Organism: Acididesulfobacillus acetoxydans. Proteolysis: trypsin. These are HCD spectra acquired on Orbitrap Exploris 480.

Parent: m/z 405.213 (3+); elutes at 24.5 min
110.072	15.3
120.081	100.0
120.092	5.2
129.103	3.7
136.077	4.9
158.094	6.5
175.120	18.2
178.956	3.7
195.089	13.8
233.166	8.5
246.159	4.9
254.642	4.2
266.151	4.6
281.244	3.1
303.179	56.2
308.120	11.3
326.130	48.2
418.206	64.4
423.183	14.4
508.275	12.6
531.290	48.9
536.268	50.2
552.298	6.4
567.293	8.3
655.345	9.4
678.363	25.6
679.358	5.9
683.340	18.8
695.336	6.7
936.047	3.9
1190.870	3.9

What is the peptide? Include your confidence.
HGMPLFLDGAR
Certainty: 99%
Lower-ranked matches: none found

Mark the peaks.
immonium F = 120.08 | y4 = 418.21 | y3 = 303.18 | b5 = 536.27 | y5 = 531.29 | b3 = 326.13 | y6 = 678.36 | b6 = 683.34 | y1 = 175.12 | immonium H = 110.07 | b4 = 423.18 | b2 = 195.09 | a5 = 508.28 | b3-H2O = 308.12 | a6 = 655.35 | y1-NH3 = 158.09 | y2 = 246.16 | y5 2+ = 266.15